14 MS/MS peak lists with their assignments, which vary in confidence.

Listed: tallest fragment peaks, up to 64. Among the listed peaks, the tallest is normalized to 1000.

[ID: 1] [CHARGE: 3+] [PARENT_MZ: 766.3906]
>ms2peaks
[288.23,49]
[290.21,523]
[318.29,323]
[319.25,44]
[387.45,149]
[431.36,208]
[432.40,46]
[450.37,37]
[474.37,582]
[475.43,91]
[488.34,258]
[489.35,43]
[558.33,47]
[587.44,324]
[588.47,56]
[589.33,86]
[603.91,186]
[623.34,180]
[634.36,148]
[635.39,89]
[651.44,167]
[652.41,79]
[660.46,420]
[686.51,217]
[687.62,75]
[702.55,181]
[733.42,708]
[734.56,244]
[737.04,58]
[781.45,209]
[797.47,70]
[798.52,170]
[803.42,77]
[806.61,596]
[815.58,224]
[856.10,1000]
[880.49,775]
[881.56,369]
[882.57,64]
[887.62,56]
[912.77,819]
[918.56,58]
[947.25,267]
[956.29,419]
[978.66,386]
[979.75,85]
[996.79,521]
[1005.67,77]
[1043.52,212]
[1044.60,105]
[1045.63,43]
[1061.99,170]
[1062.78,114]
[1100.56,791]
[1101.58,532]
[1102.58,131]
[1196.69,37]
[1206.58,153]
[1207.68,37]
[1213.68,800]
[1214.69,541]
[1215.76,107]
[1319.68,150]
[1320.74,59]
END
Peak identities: 288.23 y2, 387.45 y3, 474.37 y4, 587.44 y5, 686.51 y6, 815.58 y7, 978.66 y8, 589.33 b4, 702.55 b5, 803.42 b6, 918.56 b7, 1206.58 b9, 603.91 b9^2+, 1319.68 b10, 660.46 b10^2+, 806.61 b12^2+, 856.10 b13^2+, 912.77 b14^2+, 956.29 b15^2+, 1005.67 b16^2+, 651.44 b10-H2O^2+, 947.25 b15-H2O^2+, 798.52 y13^2+ or y7-NH3, 475.43 y4 iso1, 588.47 y5 iso1, 687.62 y6 iso1, 979.75 y8 iso1, 1207.68 b9 iso1, 1320.74 b10 iso1
Suggested sequence: [Acetyl]-DRFQLTDC[Carbamidomethyl]QIYEVLSVIR
Probability correct: 75%
Competing matches: something unlisted (25%)

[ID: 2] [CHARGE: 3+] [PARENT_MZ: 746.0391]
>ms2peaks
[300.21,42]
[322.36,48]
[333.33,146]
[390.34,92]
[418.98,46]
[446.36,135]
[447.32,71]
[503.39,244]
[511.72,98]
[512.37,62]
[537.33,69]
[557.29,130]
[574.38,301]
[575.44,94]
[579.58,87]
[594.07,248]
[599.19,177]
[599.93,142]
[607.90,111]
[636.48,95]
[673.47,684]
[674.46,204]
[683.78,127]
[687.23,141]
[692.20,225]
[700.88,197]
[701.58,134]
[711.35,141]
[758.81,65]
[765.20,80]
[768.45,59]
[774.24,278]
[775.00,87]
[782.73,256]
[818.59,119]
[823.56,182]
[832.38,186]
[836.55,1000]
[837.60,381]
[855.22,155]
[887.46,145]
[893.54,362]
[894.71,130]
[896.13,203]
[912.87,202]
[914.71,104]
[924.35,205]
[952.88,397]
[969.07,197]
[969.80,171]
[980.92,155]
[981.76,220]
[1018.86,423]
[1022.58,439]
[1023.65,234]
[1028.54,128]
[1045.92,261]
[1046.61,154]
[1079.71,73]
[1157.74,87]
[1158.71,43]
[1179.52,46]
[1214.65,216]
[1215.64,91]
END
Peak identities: 333.33 y3, 446.36 y4, 574.38 y5, 673.47 y6, 836.55 y7, 418.98 y7^2+, 1022.58 y8, 855.22 y14^2+, 969.07 y16^2+, 1018.86 y17^2+, 300.21 b3, 1028.54 b10, 1214.65 b11, 607.90 b11^2+, 700.88 b12^2+, 782.73 b13^2+, 896.13 b15^2+, 952.88 b16^2+, 980.92 b17^2+, 575.44 y5 iso1, 674.46 y6 iso1, 837.60 y7 iso1, 1023.65 y8 iso1, 1215.64 b11 iso1
Suggested sequence: AEVIDK[Carbamidomethyl]NSGGWWYVQIGEK
Probability correct: 50%
Competing matches: AEVID[Carbamidomethyl]KNSGGWWYVQIGEK (20%); something unlisted (30%)
Positional isomers that this scan does not fully resolve.

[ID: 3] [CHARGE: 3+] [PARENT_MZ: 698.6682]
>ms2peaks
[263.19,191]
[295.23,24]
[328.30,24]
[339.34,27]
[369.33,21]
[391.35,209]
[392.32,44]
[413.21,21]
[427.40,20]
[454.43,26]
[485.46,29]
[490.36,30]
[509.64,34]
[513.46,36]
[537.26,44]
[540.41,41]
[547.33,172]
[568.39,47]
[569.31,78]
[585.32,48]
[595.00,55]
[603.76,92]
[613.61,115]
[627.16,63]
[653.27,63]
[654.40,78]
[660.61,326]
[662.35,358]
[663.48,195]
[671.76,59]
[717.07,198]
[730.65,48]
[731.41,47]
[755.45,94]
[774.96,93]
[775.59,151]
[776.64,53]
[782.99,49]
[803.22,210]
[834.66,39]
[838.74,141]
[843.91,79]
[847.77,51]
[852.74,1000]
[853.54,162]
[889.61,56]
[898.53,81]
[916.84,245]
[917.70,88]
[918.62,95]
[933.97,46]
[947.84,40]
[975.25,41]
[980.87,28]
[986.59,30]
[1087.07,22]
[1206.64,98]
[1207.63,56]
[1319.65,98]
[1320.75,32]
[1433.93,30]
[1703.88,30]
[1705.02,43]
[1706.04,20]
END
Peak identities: 263.19 y2, 391.35 y3, 490.36 y4, 547.33 y5, 662.35 y6, 775.59 y7, 569.31 b5, 755.45 b6, 918.62 b7, 1206.64 b9, 603.76 b9^2+, 1319.65 b10, 660.61 b10^2+, 717.07 b11^2+, 803.22 b13^2+, 1703.88 b14, 852.74 b14^2+, 916.84 b15^2+, 595.00 b9-H2O^2+, 392.32 y3 iso1, 663.48 y6 iso1, 776.64 y7 iso1, 1207.63 b9 iso1, 1320.75 b10 iso1
Suggested sequence: NPNGWWYC[Carbamidomethyl]QILDGVKPF
Probability correct: 99%

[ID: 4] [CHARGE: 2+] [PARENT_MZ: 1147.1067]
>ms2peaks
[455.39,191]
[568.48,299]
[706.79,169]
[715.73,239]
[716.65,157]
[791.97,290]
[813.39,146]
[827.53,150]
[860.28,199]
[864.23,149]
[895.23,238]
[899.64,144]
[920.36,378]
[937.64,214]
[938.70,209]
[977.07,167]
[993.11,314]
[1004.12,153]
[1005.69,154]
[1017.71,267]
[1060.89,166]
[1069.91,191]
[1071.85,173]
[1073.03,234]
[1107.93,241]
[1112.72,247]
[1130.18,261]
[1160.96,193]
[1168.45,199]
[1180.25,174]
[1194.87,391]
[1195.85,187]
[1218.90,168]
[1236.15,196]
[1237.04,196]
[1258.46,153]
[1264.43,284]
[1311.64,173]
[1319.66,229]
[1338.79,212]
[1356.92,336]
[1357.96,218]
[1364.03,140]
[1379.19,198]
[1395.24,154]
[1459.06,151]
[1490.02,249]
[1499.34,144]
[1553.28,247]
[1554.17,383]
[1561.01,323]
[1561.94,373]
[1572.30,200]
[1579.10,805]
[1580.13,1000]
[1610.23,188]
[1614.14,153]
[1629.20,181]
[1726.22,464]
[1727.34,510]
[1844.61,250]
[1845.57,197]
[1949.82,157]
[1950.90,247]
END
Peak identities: nothing assigned
Suggested sequence: unidentified

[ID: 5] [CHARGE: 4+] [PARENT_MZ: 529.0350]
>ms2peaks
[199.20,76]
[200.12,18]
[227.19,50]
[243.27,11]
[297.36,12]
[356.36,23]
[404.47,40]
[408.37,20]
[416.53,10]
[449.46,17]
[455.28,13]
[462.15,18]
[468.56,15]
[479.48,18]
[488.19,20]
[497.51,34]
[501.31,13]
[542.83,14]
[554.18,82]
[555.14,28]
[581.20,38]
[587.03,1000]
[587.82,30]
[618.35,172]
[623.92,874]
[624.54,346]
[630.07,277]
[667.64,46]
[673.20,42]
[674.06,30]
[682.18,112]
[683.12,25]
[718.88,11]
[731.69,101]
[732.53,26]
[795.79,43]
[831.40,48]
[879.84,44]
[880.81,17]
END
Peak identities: 404.47 y5^2+, 497.51 y7^2+, 554.18 y8^2+, 682.18 y10^2+, 731.69 y11^2+, 795.79 y12^2+, 831.40 y13^2+, 587.03 y14^3+, 630.07 y15^3+, 667.64 y16^3+, 227.19 b2, 356.36 b3, 623.92 y15-H2O^3+, 199.20 a2
Suggested sequence: LLEPAQVQQLADKYH[Carbamidomethyl]FR
Probability correct: 40%
Competing matches: LLEPAQVQQLADK[Carbamidomethyl]YHFR (15%); LLEPAQVQQLAD[Carbamidomethyl]KYHFR (10%); something unlisted (35%)
Positional isomers that this scan does not fully resolve.

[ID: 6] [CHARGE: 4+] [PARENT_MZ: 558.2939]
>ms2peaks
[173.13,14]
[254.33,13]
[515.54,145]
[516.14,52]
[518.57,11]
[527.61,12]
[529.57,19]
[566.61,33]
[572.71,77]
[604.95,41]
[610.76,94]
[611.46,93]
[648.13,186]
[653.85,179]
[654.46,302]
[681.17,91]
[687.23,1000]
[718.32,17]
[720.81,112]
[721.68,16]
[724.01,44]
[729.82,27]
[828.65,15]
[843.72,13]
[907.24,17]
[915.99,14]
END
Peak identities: nothing assigned
Suggested sequence: none found

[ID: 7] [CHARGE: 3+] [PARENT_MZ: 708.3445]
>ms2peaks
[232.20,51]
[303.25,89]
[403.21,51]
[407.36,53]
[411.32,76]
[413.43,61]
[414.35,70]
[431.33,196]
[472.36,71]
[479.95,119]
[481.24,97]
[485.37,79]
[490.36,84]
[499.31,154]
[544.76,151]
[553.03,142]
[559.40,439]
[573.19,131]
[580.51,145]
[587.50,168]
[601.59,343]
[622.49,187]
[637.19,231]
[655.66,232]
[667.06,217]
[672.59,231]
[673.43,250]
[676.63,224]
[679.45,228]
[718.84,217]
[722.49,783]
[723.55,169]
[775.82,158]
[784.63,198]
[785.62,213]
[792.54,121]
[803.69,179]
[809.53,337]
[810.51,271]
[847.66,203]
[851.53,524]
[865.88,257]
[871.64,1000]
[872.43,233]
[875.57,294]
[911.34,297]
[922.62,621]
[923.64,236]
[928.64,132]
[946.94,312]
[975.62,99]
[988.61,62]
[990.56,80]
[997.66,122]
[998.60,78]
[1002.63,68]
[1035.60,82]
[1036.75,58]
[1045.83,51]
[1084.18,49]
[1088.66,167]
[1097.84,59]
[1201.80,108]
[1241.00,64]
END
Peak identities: 232.20 y2, 303.25 y3, 431.33 y4, 559.40 y5, 722.49 y6, 851.53 y7, 922.62 y8, 1035.60 y9, 928.64 b9, 1088.66 b10, 544.76 b10^2+, 1201.80 b11, 601.59 b11^2+, 637.19 b12^2+, 911.34 b16^2+, 946.94 b17^2+, 414.35 y4-NH3, 723.55 y6 iso1, 923.64 y8 iso1, 1036.75 y9 iso1
Suggested sequence: IGELKSGD[Carbamidomethyl]AC[Carbamidomethyl]IAEYQQAGR
Probability correct: 25%
Competing matches: IGE[Carbamidomethyl]LKSGDAC[Carbamidomethyl]IAEYQQAGR (15%); IGELK[Carbamidomethyl]SGDAC[Carbamidomethyl]IAEYQQAGR (15%); [Carbamidomethyl]-IGELKSGDAC[Carbamidomethyl]IAEYQQAGR (15%); something unlisted (30%)
Positional isomers that this scan does not fully resolve.

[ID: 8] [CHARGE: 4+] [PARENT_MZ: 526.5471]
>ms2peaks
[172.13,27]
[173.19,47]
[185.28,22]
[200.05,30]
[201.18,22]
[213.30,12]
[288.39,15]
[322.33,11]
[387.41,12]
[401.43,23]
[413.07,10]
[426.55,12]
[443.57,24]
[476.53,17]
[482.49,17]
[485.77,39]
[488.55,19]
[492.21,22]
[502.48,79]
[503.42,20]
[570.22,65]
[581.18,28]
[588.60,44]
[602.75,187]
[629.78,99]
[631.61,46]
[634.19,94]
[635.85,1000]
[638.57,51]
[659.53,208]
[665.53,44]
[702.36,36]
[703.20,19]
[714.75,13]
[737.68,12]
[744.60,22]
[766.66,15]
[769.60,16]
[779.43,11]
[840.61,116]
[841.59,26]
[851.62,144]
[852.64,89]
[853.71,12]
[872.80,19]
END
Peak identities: 401.43 y3, 502.48 y4, 631.61 y5, 744.60 y6, 570.22 y10^2+, 634.19 y11^2+, 602.75 y16^3+, 635.85 y17^3+, 659.53 y18^3+, 200.05 b2, 172.13 a2, 503.42 y4 iso1
Suggested sequence: [Carbamidomethyl]-AAVGRPLDKHEGALETLLR
Probability correct: 35%
Competing matches: AAVGRPLD[Carbamidomethyl]KHEGALETLLR (10%); AAVGRPLDKH[Carbamidomethyl]EGALETLLR (10%); AAVGRPLDKHE[Carbamidomethyl]GALETLLR (5%); something unlisted (40%)
Positional isomers that this scan does not fully resolve.

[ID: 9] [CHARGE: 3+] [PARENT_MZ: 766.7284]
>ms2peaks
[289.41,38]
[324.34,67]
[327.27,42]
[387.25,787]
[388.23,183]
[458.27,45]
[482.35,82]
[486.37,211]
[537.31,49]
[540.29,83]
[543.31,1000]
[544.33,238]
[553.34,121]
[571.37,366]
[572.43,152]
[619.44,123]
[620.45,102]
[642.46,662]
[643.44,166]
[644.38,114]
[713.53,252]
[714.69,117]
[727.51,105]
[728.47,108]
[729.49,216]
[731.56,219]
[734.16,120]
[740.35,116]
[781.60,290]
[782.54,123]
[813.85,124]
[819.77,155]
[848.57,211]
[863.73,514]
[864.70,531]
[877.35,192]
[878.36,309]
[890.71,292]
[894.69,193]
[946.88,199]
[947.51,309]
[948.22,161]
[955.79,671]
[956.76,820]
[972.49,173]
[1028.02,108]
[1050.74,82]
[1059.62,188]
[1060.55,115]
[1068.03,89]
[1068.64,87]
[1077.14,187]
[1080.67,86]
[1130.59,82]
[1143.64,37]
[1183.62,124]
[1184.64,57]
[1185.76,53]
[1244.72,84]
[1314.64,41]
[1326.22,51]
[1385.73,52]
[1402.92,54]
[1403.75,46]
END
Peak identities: 387.25 y3, 486.37 y4, 543.31 y5, 642.46 y6, 713.53 y7, 972.49 y10, 1059.62 y11, 1130.59 y12, 1244.72 y13, 864.70 y17^2+, 458.27 b4, 571.37 b5, 781.60 b7, 894.69 b8, 878.36 b17^2+, 956.76 b19^2+, 955.79 y19-H2O^2+, 553.34 b5-H2O, 947.51 b19-H2O^2+, 388.23 y3 iso1, 544.33 y5 iso1, 572.43 b5 iso1, 643.44 y6 iso1, 714.69 y7 iso1, 1060.55 y11 iso1
Suggested sequence: KEISLPILC[Carbamidomethyl]NASN[Deamidated]GSAVGVPDR
Probability correct: 90%

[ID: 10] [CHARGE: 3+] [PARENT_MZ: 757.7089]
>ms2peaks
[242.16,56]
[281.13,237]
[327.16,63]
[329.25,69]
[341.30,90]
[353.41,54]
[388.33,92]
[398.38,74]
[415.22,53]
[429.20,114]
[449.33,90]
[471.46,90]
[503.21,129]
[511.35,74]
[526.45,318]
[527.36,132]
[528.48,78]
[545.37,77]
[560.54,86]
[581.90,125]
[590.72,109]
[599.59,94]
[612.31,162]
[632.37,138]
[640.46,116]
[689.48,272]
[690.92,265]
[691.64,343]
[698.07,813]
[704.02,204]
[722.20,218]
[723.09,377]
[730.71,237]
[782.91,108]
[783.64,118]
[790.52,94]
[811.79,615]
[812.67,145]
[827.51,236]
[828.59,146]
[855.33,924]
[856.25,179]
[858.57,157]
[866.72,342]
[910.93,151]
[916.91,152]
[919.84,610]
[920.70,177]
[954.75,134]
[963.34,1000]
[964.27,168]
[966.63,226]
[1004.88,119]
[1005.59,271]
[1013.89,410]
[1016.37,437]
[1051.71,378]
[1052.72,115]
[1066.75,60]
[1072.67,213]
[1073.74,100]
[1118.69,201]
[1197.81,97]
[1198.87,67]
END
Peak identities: 388.33 y3, 503.21 y4, 560.54 y5, 1051.71 y9, 526.45 y9^2+, 690.92 y12^2+, 782.91 y14^2+, 811.79 y15^2+, 855.33 y16^2+, 919.84 y17^2+, 963.34 y18^2+, 1013.89 y19^2+, 329.25 b4-H2O, 545.37 b6-H2O, 1052.72 y9 iso1
Suggested sequence: SGTTSESGALSLEPSH[Carbamidomethyl]IGDLQK
Probability correct: 40%
Competing matches: SGTTSESGALSLEPSHIGD[Carbamidomethyl]LQK (30%); something unlisted (30%)
Positional isomers that this scan does not fully resolve.

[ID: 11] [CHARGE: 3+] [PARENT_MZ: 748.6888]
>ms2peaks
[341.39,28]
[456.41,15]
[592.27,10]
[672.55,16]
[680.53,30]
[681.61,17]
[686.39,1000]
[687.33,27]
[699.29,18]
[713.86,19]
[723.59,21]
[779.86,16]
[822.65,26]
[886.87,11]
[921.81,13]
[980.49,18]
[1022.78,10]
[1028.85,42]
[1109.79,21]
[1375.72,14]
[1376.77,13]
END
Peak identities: 456.41 y4, 1028.85 y20^2+, 686.39 y20^3+
Suggested sequence: TSPN[Deamidated]GNDTSSVSGWGDPKPALR
Probability correct: 50%
Competing matches: TSPNGN[Deamidated]DTSSVSGWGDPKPALR (10%); something unlisted (40%)
Positional isomers that this scan does not fully resolve.

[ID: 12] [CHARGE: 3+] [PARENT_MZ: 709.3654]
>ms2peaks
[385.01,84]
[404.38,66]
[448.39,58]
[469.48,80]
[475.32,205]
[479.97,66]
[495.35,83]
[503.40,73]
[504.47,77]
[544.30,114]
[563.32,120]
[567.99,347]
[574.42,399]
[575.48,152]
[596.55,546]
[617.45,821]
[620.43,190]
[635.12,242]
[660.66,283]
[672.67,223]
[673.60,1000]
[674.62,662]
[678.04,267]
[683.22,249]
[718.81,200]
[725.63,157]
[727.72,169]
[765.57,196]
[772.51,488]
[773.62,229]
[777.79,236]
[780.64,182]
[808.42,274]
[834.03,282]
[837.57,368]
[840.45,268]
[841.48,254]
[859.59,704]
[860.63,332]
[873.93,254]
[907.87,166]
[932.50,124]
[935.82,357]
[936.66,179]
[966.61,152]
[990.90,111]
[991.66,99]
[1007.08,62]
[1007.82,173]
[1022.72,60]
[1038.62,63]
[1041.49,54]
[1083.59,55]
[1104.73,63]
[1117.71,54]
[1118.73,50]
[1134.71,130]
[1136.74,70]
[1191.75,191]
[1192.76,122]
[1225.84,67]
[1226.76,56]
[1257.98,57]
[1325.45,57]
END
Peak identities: 404.38 y4, 475.32 y5, 574.42 y6, 673.60 y7, 772.51 y8, 859.59 y9, 1022.72 y10, 1136.74 y11, 1104.73 b10, 678.04 b12^2+, 727.72 b13^2+, 990.90 b19^2+, 617.45 y12-H2O^2+, 575.48 y6 iso1, 773.62 y8 iso1, 860.63 y9 iso1
Suggested sequence: VKAEN[Deamidated]GFQDNYSVVVASGLK
Probability correct: 65%
Competing matches: VKAENGFQ[Deamidated]DNYSVVVASGLK (10%); VKAENGFQDN[Deamidated]YSVVVASGLK (10%)
Positional isomers that this scan does not fully resolve.

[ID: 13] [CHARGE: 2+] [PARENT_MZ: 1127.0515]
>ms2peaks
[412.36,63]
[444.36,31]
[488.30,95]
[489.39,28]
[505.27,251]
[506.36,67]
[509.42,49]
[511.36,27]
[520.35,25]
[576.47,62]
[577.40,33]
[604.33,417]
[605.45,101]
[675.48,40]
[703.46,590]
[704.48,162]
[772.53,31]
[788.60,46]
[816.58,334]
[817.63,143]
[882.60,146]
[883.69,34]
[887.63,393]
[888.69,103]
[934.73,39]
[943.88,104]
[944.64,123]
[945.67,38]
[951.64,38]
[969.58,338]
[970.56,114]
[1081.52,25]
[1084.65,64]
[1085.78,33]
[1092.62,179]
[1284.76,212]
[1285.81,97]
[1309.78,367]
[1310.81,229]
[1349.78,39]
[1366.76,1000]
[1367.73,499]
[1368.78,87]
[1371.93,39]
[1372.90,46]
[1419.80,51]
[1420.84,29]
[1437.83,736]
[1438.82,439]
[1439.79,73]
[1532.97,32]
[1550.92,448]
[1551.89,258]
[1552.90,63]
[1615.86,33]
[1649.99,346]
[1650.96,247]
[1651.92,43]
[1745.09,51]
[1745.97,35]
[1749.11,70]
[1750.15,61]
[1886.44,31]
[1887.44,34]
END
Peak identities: 509.42 y5, 882.60 y8, 969.58 y9, 1084.65 y10, 1309.78 y12, 1366.76 y13, 1437.83 y14, 1550.92 y15, 1649.99 y16, 1749.11 y17, 943.88 y18^2+, 505.27 b3, 604.33 b4, 703.46 b5, 816.58 b6, 887.63 b7, 944.64 b8, 1284.76 b11, 1371.93 b12, 1615.86 b14, 1745.09 b15, 951.64 y9-H2O, 1349.78 y13-NH3, 1419.80 y14-H2O, 1532.97 y15-H2O, 934.73 y18-H2O^2+, 488.30 b3-NH3, 576.47 a4, 675.48 a5, 788.60 a6, 489.39 b3-NH3 iso1, 506.36 b3 iso1, 605.45 b4 iso1, 704.48 b5 iso1, 817.63 b6 iso1, 883.69 y8 iso1, 888.69 b7 iso1, 945.67 b8 iso1, 970.56 y9 iso1, 1085.78 y10 iso1, 1285.81 b11 iso1, 1310.81 y12 iso1, 1367.73 y13 iso1, 1438.82 y14 iso1, 1551.89 y15 iso1, 1650.96 y16 iso1, 1745.97 b15 iso1, 1750.15 y17 iso1
Suggested sequence: [Carbamidomethyl]-YFHVVIAGPQDSPFEGGTFK
Probability correct: 60%
Competing matches: YFH[Carbamidomethyl]VVIAGPQDSPFEGGTFK (10%); something unlisted (30%)
Positional isomers that this scan does not fully resolve.

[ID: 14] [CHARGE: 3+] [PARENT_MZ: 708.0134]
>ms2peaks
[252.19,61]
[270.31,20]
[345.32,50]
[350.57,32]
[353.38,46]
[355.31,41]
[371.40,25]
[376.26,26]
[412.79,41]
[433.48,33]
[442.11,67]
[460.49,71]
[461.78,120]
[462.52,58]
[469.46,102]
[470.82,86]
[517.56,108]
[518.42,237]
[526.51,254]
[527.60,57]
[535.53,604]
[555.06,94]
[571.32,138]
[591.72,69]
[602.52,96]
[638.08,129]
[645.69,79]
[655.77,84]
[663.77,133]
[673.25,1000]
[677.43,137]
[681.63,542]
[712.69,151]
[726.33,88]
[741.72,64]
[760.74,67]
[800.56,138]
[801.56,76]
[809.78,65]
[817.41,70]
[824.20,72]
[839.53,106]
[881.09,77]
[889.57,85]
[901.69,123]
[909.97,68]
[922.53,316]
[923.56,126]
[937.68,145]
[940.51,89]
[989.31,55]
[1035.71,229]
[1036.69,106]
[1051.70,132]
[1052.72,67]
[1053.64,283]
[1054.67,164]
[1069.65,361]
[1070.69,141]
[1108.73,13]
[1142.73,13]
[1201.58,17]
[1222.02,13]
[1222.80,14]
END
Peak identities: 345.32 y3, 602.52 y5, 800.56 y7, 901.69 y8, 1069.65 y10, 535.53 y10^2+, 726.33 b6, 839.53 b7, 940.51 b8, 470.82 b8^2+, 1053.64 b9, 712.69 b13^2+, 809.78 b15^2+, 1051.70 y10-H2O, 526.51 y10-H2O^2+, 371.40 b7-H3PO4^2+, 922.53 b8-H2O, 518.42 b9-H2O^2+, 663.77 b13-H3PO4^2+, 760.74 b15-H3PO4^2+, 801.56 y7 iso1, 1054.67 b9 iso1, 1070.69 y10 iso1
Suggested sequence: RSSS[Phospho]DLITLPATTPPC[Carbamidomethyl]PTK
Probability correct: 35%
Competing matches: RSS[Phospho]SDLITLPATTPPC[Carbamidomethyl]PTK (30%); RS[Phospho]SSDLITLPATTPPC[Carbamidomethyl]PTK (30%)
Positional isomers that this scan does not fully resolve.

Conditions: The sample was obtained from Homo sapiens. BioID proximity biotinylation was used to map the in-cell neighbours of the invadopodia protein Tks5 in MDA-MB-231 breast cancer cells seeded on gelatin. Biotinylated proteins captured from cells expressing full-length Tks5-BirA*, PX-domain-deleted Tks5-BirA* (short form, not localized to invadopodia) or BirA* alone were compared by label-free quantification, with biological duplicates each injected three times. The sample was digested using trypsin. What were the spectra measured on? LTQ Orbitrap Velos. The fragment scans are low resolution (about ±0.5 m/z).